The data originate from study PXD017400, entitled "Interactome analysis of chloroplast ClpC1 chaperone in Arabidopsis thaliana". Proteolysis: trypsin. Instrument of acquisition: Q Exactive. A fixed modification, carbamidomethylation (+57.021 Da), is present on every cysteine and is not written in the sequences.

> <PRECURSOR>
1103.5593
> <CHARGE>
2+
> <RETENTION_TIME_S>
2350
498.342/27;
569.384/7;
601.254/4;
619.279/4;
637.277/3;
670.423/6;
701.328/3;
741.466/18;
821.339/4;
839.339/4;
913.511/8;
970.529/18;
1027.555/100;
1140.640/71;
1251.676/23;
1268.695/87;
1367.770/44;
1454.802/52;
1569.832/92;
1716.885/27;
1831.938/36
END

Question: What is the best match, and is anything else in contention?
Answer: SSSLDFN[Deamidated]SVQLGGGDATAPLLR
Match confidence: very high, 99%

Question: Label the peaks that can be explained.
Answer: 498.342: y4 | 569.384: y5 | 619.279: b6-H2O | 637.277: b6 | 670.423: y6 | 741.466: y7 | 821.339: b8-H2O | 839.339: b8 | 913.511: y9 | 970.529: y10 | 1027.555: y11 | 1140.640: y12 | 1251.676: y13-NH3 | 1268.695: y13 | 1367.770: y14 | 1454.802: y15 | 1569.832: y16 | 1716.885: y17 | 1831.938: y18

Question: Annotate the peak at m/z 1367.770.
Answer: The peak at m/z 1367.770 is y14: the last 14 residues (VQLGGGDATAPLLR), charge 1+.